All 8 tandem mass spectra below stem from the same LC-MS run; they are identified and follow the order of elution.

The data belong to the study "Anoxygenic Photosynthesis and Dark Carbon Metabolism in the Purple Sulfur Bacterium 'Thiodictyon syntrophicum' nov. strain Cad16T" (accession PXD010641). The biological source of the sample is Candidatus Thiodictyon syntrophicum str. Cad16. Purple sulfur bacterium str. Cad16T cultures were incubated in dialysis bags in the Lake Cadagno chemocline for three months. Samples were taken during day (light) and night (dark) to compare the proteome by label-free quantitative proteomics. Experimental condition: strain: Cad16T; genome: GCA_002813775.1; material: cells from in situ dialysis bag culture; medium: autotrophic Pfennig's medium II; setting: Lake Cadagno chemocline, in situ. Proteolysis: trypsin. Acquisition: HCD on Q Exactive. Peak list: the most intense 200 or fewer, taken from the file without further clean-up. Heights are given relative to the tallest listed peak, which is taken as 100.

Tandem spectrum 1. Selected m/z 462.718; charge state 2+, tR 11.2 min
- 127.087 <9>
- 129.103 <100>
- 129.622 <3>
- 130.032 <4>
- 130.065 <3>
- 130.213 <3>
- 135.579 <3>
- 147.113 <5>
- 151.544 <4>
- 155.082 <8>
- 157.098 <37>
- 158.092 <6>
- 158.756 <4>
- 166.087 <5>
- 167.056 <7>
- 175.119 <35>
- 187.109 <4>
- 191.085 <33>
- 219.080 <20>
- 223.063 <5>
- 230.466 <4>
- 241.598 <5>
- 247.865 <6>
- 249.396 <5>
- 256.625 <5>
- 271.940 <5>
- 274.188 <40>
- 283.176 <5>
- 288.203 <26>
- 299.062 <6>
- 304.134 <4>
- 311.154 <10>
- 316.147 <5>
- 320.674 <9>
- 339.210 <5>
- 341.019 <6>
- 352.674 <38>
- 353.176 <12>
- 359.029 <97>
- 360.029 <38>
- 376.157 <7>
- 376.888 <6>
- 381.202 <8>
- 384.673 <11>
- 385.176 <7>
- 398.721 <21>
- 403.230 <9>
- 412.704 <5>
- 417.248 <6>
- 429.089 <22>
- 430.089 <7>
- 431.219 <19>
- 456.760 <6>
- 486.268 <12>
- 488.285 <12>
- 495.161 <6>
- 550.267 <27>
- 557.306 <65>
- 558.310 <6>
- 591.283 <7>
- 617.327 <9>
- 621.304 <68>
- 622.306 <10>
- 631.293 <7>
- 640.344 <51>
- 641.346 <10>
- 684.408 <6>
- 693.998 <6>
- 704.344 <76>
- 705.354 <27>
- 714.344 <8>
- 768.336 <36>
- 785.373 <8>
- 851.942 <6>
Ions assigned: a2 (129.10) | b2 (157.10) | y1-NH3 (158.09) | y1 (175.12) | y2 (274.19) | b3 (304.13) | y5++ (311.15) | y6-CH4SO++ (352.67) | y6-CH4SO++ isotope (353.18) | y6-NH3++ (376.16) | y6++ (384.67) | y6++ isotope (385.18) | y3 (403.23) | y4-CH4SO (486.27) | internal M[Oxidation]AM[Oxidation]E (495.16) | y4 (550.27) | y5-CH4SO (557.31) | y5-CH4SO isotope (558.31) | y5 (621.30) | y5 isotope (622.31) | y6-CH4SO (704.34) | y6 (768.34)
Putative IDs:
- GVM[Oxidation]AM[Oxidation]EVR | 0.99
PTMs: oxidation on M3 and oxidation on M5

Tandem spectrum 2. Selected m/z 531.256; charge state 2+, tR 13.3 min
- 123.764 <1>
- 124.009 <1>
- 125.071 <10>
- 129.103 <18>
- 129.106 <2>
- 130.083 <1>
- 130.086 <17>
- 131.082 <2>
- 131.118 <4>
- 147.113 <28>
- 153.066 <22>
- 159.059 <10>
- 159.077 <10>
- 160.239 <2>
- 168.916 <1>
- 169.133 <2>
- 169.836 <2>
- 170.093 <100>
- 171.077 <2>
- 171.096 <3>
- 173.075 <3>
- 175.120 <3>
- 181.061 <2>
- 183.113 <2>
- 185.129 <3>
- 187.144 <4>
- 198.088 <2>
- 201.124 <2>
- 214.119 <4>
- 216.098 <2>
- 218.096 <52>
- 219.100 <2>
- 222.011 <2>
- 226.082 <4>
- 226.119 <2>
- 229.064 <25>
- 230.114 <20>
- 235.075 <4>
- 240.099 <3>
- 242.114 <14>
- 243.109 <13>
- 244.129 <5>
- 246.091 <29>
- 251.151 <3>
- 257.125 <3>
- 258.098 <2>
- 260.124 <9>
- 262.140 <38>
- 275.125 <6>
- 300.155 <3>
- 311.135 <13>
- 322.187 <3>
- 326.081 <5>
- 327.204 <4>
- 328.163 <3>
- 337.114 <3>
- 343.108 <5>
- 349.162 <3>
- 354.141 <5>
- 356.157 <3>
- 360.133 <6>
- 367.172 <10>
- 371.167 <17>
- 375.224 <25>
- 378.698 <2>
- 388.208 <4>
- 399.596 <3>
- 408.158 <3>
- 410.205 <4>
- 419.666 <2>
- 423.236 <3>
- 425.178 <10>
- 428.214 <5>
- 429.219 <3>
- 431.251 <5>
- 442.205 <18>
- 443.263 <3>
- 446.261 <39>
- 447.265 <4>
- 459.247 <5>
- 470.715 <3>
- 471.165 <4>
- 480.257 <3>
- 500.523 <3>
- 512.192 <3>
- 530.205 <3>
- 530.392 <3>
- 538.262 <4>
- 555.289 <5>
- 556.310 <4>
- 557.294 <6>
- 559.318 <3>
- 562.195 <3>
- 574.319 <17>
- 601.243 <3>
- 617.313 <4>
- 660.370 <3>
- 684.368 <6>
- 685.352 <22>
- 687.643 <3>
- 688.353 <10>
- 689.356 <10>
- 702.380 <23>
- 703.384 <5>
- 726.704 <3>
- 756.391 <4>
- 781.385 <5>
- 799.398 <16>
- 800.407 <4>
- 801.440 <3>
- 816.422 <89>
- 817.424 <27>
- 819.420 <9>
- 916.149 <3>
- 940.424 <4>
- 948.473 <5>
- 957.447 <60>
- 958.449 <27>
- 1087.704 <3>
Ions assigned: y1-H2O (129.10) | y1-NH3 (130.09) | y1 (147.11) | internal AL (185.13) | a2 (218.10) | a2 isotope (219.10) | b2-NH3 (229.06) | internal NQ (243.11) | y2-H2O (244.13) | b2 (246.09) | internal QQ (257.13) | y2 (262.14) | internal ALD (300.16) | internal QQA (328.16) | b3-NH3 (343.11) | b3 (360.13) | internal NQQ (371.17) | y3 (375.22) | internal QALD (428.21) | internal QALD isotope (429.22) | internal NQQA (442.21) | y4 (446.26) | y4 isotope (447.27) | b4-NH3 (471.17) | y5-H2O (556.31) | y5-NH3 (557.29) | y5 (574.32) | y6-H2O (684.37) | y6-NH3 (685.35) | y6 (702.38) | y6 isotope (703.38) | y7-NH3 (799.40) | y7-NH3 isotope (800.41) | y7 (816.42) | y7 isotope (817.42)
Putative IDs:
- NMNQQALDK | 0.99
PTMs: none

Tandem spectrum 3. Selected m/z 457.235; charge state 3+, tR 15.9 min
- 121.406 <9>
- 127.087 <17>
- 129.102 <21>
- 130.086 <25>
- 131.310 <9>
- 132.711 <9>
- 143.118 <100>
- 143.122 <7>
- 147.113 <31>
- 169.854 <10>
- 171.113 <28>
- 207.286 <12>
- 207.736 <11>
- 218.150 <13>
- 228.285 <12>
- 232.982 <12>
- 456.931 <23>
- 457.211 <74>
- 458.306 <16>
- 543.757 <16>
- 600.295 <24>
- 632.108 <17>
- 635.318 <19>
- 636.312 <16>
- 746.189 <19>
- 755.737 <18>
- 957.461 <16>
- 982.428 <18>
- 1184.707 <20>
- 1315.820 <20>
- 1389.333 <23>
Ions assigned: y1-H2O (129.10) | y1-NH3 (130.09) | a2 (143.12) | y1 (147.11) | b2 (171.11) | y2 (218.15) | y10++ (543.76) | y11++ (600.30) | y6 (635.32)
Putative IDs:
- VALDAQHAQM[Oxidation]AAK | 0.90
PTMs: oxidation on M10

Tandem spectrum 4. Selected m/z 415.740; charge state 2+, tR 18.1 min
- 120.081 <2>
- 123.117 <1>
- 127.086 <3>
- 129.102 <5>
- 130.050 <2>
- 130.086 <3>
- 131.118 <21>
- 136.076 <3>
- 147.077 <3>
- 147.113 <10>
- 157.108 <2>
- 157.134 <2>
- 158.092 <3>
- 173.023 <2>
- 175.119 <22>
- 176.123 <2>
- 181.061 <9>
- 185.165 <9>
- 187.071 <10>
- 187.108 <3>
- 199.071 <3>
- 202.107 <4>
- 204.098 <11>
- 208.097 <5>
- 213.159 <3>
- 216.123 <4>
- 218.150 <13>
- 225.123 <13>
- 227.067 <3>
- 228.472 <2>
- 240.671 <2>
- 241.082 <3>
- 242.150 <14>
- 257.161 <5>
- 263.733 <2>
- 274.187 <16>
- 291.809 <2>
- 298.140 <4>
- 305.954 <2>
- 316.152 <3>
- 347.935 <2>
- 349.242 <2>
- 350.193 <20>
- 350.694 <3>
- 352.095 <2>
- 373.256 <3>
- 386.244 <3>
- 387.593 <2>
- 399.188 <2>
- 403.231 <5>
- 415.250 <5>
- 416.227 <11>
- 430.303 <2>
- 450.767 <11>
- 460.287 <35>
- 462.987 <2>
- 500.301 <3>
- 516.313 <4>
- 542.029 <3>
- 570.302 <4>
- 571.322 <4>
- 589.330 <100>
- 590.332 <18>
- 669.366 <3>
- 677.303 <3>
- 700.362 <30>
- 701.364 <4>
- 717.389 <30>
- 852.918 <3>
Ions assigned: y1-H2O (157.11) | y1-NH3 (158.09) | y1 (175.12) | y1 isotope (176.12) | internal SV (187.11) | b2-NH3 (225.12) | b2 (242.15) | y2-NH3 (257.16) | y2 (274.19) | internal ESV-H2O (298.14) | internal ESV (316.15) | y6-H2O++ (350.19) | y6-H2O++ isotope (350.69) | y3 (373.26) | y4 (460.29) | y5-H2O (571.32) | y5 (589.33) | y5 isotope (590.33) | y6-NH3 (700.36) | y6-NH3 isotope (701.36) | y6 (717.39)
Putative IDs:
- LQESVVR | 0.99
PTMs: none

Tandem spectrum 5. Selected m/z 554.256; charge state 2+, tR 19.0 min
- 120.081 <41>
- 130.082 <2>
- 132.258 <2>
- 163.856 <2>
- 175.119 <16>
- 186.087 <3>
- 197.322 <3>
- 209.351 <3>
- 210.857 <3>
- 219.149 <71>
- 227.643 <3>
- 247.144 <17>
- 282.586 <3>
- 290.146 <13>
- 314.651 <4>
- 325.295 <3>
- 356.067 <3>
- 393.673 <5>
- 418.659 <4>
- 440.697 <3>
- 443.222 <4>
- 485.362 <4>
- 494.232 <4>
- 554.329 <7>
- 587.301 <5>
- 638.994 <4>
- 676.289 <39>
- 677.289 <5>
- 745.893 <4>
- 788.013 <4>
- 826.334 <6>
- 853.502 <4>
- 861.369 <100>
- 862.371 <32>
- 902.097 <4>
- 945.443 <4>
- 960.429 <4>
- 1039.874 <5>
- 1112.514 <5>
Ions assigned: Imm-F (120.08) | y1 (175.12) | internal GQ (186.09) | a2 (219.15) | b2 (247.14) | y2 (290.15) | y7-H2O++ (393.67) | y6 (676.29) | y6 isotope (677.29) | y8 (861.37) | y8 isotope (862.37) | y9 (960.43)
Putative IDs:
- FVGQGEAEDR | 0.99
PTMs: none

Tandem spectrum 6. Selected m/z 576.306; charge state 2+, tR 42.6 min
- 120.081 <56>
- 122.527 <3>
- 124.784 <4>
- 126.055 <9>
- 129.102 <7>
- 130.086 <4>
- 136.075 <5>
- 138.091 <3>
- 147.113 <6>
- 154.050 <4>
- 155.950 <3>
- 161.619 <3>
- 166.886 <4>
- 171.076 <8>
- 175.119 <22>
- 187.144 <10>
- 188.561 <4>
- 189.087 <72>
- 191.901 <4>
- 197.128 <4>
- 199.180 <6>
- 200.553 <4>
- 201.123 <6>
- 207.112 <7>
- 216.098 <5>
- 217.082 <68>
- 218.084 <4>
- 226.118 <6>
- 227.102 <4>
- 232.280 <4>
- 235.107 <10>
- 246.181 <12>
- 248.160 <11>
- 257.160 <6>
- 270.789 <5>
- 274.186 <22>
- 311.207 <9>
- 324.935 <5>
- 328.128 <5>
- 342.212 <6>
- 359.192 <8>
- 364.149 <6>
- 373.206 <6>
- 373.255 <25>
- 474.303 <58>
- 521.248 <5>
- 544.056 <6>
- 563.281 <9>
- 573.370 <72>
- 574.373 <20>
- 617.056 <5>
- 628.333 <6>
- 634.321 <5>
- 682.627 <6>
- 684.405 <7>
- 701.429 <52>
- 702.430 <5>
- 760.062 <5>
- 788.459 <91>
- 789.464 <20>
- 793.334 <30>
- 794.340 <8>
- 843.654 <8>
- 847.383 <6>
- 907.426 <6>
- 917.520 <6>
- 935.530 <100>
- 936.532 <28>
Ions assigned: Imm-F (120.08) | y1 (175.12) | a2 (189.09) | internal VT (201.12) | internal FS-CO (207.11) | internal SQ (216.10) | b2 (217.08) | b2 isotope (218.08) | internal FS (235.11) | y2-NH3 (257.16) | y2 (274.19) | y6-H2O++ (342.21) | b3 (364.15) | y3 (373.26) | y4 (474.30) | y5 (573.37) | y5 isotope (574.37) | y6-NH3 (684.41) | y6 (701.43) | y6 isotope (702.43) | y7 (788.46) | y7 isotope (789.46) | y8-H2O (917.52) | y8 (935.53) | y8 isotope (936.53)
Putative IDs:
- SEFSQVTVVR | 0.99
PTMs: none

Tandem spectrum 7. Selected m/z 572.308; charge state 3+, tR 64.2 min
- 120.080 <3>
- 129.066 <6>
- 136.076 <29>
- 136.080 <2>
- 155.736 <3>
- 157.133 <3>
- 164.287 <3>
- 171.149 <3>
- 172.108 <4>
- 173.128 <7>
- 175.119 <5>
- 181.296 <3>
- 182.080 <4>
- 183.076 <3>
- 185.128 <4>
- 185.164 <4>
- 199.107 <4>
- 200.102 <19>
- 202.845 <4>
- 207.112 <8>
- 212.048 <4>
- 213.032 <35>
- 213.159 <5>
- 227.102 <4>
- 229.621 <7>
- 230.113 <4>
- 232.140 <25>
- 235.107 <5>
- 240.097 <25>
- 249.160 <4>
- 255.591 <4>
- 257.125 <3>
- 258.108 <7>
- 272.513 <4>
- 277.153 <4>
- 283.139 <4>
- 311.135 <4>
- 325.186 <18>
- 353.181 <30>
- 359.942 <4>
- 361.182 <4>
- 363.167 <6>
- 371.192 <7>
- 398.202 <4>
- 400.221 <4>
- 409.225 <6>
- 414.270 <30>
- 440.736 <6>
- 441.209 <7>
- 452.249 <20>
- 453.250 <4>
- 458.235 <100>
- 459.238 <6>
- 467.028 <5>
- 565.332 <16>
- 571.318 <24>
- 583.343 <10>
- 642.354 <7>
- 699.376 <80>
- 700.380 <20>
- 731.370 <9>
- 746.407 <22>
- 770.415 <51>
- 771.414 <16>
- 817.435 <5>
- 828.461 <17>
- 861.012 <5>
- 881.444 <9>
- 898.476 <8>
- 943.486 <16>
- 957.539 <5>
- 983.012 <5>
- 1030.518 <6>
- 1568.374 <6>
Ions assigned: internal AG (129.07) | Imm-Y (136.08) | internal AL-CO (157.13) | internal AQ-CO (172.11) | y1 (175.12) | internal AL (185.13) | internal IV-CO (185.16) | internal PE-CO (199.11) | internal AQ (200.10) | internal YA-CO (207.11) | internal IV (213.16) | internal PE (227.10) | y4++ (229.62) | a2 (230.11) | y2 (232.14) | internal YA (235.11) | b2-H2O (240.10) | internal IY-CO (249.16) | internal QAG (257.13) | b2 (258.11) | internal IY (277.15) | b3-H2O (353.18) | y3 (361.18) | internal YAQ (363.17) | b3 (371.19) | y9-H2O++ (440.74) | y4-NH3 (441.21) | b4-H2O (452.25) | b4-H2O isotope (453.25) | y4 (458.24) | y4 isotope (459.24) | b5-H2O (565.33) | b5 (583.34) | y6 (642.35) | y7 (699.38) | y7 isotope (700.38) | b6 (746.41) | y8 (770.42) | y8 isotope (771.41) | y9-NH3 (881.44) | y9 (898.48)
Putative IDs:
- EQIVIYAQAGALPEGR | 0.99
PTMs: none

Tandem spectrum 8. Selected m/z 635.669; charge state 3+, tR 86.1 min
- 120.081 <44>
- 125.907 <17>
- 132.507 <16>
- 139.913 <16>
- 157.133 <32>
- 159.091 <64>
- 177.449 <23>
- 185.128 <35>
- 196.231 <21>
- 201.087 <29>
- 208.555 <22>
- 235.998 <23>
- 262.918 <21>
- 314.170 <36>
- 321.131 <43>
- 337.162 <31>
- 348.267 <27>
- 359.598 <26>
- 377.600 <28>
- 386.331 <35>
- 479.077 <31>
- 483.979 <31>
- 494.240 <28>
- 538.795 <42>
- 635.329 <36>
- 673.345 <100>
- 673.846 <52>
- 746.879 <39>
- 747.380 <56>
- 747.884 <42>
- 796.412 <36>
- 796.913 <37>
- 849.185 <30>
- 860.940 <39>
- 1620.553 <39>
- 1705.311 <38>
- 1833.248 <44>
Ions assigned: Imm-F (120.08) | a2 (157.13) | b2 (185.13) | b3 (314.17) | y9++ (538.80) | y12++ (673.35) | y12++ isotope (673.85) | y13++ (746.88) | y13++ isotope (747.38) | y13++ 2nd isotope (747.88) | y14++ (796.41) | y14++ isotope (796.91) | y15++ (860.94)
Putative IDs:
- LAEVFGPDALDADRLFR | 0.90
PTMs: none